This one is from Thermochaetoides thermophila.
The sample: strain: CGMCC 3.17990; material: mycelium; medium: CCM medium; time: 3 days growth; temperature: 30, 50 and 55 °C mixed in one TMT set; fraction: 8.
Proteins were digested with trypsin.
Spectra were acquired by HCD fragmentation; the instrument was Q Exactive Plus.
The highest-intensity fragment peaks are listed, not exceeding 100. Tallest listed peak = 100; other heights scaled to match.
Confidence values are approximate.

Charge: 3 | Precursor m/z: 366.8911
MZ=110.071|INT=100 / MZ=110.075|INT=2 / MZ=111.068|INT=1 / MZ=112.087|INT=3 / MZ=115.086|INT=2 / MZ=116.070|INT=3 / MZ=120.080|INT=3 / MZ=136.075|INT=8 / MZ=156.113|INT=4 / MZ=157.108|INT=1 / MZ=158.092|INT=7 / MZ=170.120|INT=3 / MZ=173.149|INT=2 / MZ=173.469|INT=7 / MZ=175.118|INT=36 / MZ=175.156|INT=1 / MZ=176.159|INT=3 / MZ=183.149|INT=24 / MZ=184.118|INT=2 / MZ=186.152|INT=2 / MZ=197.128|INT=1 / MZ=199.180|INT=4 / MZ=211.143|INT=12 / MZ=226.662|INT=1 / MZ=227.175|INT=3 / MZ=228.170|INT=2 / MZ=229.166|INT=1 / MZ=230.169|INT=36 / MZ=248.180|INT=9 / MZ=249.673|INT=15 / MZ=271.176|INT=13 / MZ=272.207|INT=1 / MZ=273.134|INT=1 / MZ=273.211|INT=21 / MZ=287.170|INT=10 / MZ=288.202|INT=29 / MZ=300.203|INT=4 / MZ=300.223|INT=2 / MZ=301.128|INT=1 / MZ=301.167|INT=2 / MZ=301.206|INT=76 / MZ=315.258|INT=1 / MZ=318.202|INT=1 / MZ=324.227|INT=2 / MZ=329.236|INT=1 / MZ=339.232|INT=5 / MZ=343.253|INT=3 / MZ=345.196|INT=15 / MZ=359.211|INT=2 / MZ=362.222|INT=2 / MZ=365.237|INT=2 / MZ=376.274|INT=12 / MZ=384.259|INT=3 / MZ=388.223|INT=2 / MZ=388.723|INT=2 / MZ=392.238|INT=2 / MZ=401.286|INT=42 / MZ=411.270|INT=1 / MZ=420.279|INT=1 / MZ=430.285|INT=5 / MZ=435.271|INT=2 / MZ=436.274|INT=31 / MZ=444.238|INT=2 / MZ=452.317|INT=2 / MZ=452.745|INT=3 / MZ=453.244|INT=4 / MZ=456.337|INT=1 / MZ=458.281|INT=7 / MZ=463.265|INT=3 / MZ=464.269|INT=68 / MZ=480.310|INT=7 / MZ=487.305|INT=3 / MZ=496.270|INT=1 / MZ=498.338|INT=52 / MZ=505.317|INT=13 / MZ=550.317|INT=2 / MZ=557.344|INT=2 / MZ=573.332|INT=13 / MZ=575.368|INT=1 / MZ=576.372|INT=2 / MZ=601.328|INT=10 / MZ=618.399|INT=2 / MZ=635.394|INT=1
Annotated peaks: immonium H (110.07) | immonium R-NH3 (112.09) | immonium Y (136.08) | y1-H2O (157.11) | y1-NH3 (158.09) | y1 (175.12) | internal-PI-CO (183.15) | internal-IL-CO (199.18) | internal-PI (211.14) | internal-IL (227.18) | tag ion (230.17) | y4(2+) (249.67) | y2-NH3 (271.18) | internal-YH-CO (273.13) | a1 (273.21) | y2 (288.20) | internal-YH (301.13) | b3(2+) (301.17) | b1 (301.21) | y5(2+) (318.20) | internal-PIL (324.23) | y3-NH3 (384.26) | y3 (401.29) | a2 (436.27) | b2 (464.27) | y4 (498.34) | a3 (573.33) | b3 (601.33) | y5 (635.39)
Proposed sequence: [TMT6plex]-AYHPILR
P(correct): 0.99
Other candidates: none
Elemental formula: C49[13C]4H84N13[15N]O11
Monoisotopic mass: 1097.6549 Da
Share of listed intensity explained: 78%
Backbone bonds with an ion: 6 of 6
Protein match: Zn(2)-C6 fungal-type domain-containing protein (CTHT_0022700, G0S4G2)
Neutral mass: 1097.651 Da
Residues the ladder does not order: none